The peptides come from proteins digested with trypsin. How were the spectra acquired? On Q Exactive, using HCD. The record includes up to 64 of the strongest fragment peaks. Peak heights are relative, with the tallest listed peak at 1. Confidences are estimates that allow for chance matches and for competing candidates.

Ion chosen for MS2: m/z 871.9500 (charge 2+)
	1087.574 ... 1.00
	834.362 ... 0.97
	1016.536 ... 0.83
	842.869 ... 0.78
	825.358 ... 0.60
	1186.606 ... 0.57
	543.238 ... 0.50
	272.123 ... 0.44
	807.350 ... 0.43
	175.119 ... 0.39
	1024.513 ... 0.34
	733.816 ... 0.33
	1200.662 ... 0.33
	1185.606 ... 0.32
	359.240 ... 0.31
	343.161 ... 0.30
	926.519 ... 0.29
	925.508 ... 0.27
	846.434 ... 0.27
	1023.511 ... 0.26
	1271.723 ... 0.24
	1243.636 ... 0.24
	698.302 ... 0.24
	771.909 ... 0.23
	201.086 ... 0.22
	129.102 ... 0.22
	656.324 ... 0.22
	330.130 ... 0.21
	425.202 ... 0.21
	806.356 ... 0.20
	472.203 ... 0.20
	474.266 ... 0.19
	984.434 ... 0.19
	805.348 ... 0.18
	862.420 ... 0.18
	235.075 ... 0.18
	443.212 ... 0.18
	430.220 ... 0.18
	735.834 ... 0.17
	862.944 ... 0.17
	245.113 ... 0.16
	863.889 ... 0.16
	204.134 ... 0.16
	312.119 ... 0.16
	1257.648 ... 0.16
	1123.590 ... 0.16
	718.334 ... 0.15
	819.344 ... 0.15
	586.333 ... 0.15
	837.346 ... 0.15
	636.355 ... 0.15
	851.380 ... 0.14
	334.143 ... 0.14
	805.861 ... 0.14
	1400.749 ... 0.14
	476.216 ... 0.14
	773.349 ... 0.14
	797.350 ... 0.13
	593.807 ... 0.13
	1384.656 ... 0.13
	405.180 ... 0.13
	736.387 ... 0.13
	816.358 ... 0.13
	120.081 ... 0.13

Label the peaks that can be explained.
175.12 (y1), 359.24 (y3), 474.27 (y4), 718.33 (y6), 846.43 (y7), 1016.54 (y9), 1087.57 (y10), 1200.66 (y11), 636.36 (y12++), 1400.75 (y13), 736.39 (y14++), 771.91 (y15++), 201.09 (b2), 272.12 (b3), 343.16 (b4), 472.20 (b5), 543.24 (b6), 656.32 (b7), 1384.66 (b14), 862.94 (prec-H2O++)

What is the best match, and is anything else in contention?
{"AEAAEAIAGLKEDDAIR": "almost certain, 99%"}